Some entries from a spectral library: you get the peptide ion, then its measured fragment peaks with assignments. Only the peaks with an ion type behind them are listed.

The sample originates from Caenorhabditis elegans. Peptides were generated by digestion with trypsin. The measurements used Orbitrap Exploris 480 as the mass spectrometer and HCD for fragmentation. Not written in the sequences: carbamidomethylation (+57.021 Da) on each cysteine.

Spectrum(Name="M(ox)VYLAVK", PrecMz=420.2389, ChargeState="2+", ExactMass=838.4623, MZ=np.array([129.101,130.086,136.075,147.112,183.111,219.115,246.180,247.110,317.217,411.234,430.300,530.294,593.362,692.431]), i=np.array([66,45,53,90,77,100,31,30,37,61,44,36,89,18]), ann=["y1-H2O","y1-NH3","imm. Y","y1","b2-CH4SO","a2","y2","b2","y3","prec-H2O(2+)","y4","b5-CH4SO","y5","y6"])
How sure: very high

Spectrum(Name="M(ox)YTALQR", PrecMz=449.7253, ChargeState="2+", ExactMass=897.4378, MZ=np.array([136.075,158.092,175.118,247.107,283.109,286.150,303.175,311.105,348.153,412.153,416.259,417.725,465.182,487.295,570.335,588.343,751.404]), i=np.array([26,4,28,13,55,7,19,21,8,9,28,65,5,57,13,100,28]), ann=["imm. Y","y1-NH3","y1","b2-CH4SO","a2","y2-NH3","y2","b2","b3-CH4SO","b3","y3","prec-CH4SO(2+)","b4-H2O","y4","y5-H2O","y5","y6"])
How sure: very high

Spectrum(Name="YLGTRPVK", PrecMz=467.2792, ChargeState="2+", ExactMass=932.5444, MZ=np.array([129.101,130.085,136.075,147.112,249.158,277.154,315.177,329.203,343.234,385.748,591.315,600.383,639.392,640.374,657.401,752.472,759.452,770.485,787.443]), i=np.array([14,7,95,8,64,9,4,2,3,7,2,5,4,5,100,2,3,28,3]), ann=["y1-H2O","y1-NH3","imm. Y","y1","a2","b2","internal GTR","y6(2+)","y3","y7(2+)","b5","y5","y6-H2O","y6-NH3","y6","y7-H2O","a7","y7","b7"])
How sure: very high

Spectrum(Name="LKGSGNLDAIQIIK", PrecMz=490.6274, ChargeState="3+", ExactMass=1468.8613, MZ=np.array([129.102,130.085,147.112,157.133,159.076,185.129,187.072,214.156,229.118,242.149,242.185,260.195,270.642,300.154,307.712,313.186,355.230,373.279,393.207,393.707,426.271,428.212,483.327,484.312,501.337,540.275,557.302,614.418,670.383,685.457,768.388,782.480,785.415,800.486,839.427,856.449,913.569]), i=np.array([83,26,42,13,6,8,8,9,15,28,15,35,8,13,6,58,25,27,7,7,20,18,15,25,62,35,100,55,15,81,9,7,17,79,9,17,8]), ann=["y1-H2O","y1-NH3","y1","internal AI-CO","internal DA-CO","internal AI","internal DA","internal IQ-CO","internal LD","internal IQ","b2","y2","b6-NH3(2+)","internal LDA","y5(2+)","internal AIQ","internal IQI","y3","b8(2+)","b8(2+) 13C","internal AIQI","internal DAIQ","y4-H2O","y4-NH3","y4","b6-NH3","b6","y5","b7","y6","b8-NH3","y7-H2O","b8","y7","b9-NH3","b9","y8"])
How sure: very high

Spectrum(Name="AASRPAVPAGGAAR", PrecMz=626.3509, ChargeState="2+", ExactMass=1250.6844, MZ=np.array([143.080,158.092,175.118,202.117,268.164,300.165,358.218,369.184,386.212,433.744,468.254,503.279,511.795,555.308,582.297,599.324,617.345,636.344,653.367,866.480,1006.537,1049.573,1077.572]), i=np.array([9,4,40,4,4,5,10,6,46,9,9,6,4,4,8,39,18,5,22,100,13,9,15]), ann=["b2","y1-NH3","y1","a3","internal PAV","y7(2+)","a4","b4-NH3","b4","y10(2+)","b11(2+)","y11-NH3(2+)","y11(2+)","y12(2+)","y7-NH3","y7","prec-H2O(2+)","b7-NH3","b7","y10","b12","a13","b13"])
How sure: very high